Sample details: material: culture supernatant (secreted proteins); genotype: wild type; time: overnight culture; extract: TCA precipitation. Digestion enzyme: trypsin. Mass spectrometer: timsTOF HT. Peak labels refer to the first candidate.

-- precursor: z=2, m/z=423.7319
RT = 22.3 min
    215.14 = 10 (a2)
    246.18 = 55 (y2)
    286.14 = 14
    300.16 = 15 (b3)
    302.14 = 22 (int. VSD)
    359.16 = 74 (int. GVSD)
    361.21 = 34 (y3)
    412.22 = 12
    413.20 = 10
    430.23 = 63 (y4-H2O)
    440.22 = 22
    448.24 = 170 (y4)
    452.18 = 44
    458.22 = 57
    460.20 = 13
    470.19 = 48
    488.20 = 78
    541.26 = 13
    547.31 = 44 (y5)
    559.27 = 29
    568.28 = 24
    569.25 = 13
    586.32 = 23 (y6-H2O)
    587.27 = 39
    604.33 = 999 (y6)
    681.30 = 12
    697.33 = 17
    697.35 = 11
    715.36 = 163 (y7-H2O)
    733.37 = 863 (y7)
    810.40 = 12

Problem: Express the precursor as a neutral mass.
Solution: A neutral mass of 845.449 Da follows from (m/z − 1.00728) × 2.

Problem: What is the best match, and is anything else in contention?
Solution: IEGVSDVK
ID confidence: 99%